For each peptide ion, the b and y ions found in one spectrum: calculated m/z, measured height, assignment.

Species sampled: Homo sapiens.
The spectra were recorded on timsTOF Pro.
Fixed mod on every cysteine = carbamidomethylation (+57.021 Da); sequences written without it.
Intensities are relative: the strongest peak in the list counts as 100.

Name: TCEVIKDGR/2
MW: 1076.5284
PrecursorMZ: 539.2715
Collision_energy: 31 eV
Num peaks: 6
347.167 96 y3
475.262 100 y4
588.346 75 y5
687.415 58 y6
816.457 51 y7
846.403 78 b7

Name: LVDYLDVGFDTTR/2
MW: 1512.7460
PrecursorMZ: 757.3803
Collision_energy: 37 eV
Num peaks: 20
213.160 4 b2
276.167 5 y2
328.187 17 b3
377.214 10 y3
491.250 21 b4
492.241 13 y4
604.334 6 b5
639.310 19 y5
696.331 100 y6
719.361 21 b6
795.400 48 y7
818.429 4 b7
875.451 3 b8
910.427 84 y8
1022.519 4 b9
1023.511 46 y9
1186.574 14 y10
1238.594 3 b11
1301.601 29 y11
1400.669 2 y12

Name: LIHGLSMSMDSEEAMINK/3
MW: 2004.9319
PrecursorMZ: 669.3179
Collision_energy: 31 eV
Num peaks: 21
261.156 95 y2
364.234 44 b3
374.240 34 y3
421.256 50 b4
505.280 39 y4
534.340 43 b5
543.260 47 b10(2+)
576.317 87 y5
584.255 61 y10(2+)
621.372 53 b6
705.360 48 y6
751.337 55 b14(2+)
752.412 55 b7
834.403 100 y7
839.444 53 b8
921.435 52 y8
970.485 34 b9
1036.462 43 y9
1085.512 43 b10
1167.502 47 y10
1172.544 17 b11

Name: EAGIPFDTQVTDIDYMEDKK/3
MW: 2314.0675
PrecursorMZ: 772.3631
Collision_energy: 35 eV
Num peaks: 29
258.108 16 b3
275.208 5 y2
371.193 19 b4
390.235 5 y3
519.277 6 y4
521.250 8 y8(2+)
615.314 4 b6
629.287 4 y10(2+)
650.318 6 y5
678.821 8 y11(2+)
742.851 6 y12(2+)
793.374 5 y13(2+)
813.381 5 y6
831.388 5 b8
850.888 4 y14(2+)
924.422 8 y15(2+)
928.408 4 y7
959.447 4 b9
972.948 100 y16(2+)
1041.492 3 y8
1058.001 5 y18(2+)
1058.515 18 b10
1156.519 4 y9
1159.563 4 b11
1257.567 13 y10
1274.590 4 b12
1356.635 8 y11
1585.741 3 y13
1700.768 3 y14

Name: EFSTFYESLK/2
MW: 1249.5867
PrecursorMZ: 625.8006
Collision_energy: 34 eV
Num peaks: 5
347.229 100 y3
639.335 53 y5
786.403 69 y6
887.451 43 y7
974.483 55 y8

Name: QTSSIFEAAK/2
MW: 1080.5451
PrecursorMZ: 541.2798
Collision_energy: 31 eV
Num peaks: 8
230.114 59 b2
289.187 100 y3
418.230 60 y4
565.298 71 y5
678.382 50 y6
765.414 45 y7
852.446 90 y8
953.494 69 y9

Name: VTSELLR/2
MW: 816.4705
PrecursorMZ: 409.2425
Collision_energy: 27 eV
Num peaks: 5
288.203 31 y2
401.287 40 y3
530.330 22 y4
617.362 50 y5
718.409 100 y6

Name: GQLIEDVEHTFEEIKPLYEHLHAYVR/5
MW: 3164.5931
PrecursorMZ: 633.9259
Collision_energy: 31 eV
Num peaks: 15
299.171 24 b3
437.251 46 y3
508.288 35 y4
594.301 50 y9(2+)
645.347 22 y5
656.325 31 b6
699.370 100 y11(2+)
755.393 29 b7
758.431 26 y6
884.941 42 b15(2+)
895.490 41 y7
1024.532 30 y8
1073.060 79 y17(2+)
1187.596 25 y9
1397.732 39 y11

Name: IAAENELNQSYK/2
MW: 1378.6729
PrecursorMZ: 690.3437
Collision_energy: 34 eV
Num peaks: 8
397.208 46 y3
628.294 66 b6
639.310 63 y5
752.394 72 y6
995.479 100 y8
1124.522 36 y9
1195.559 96 y10
1266.596 52 y11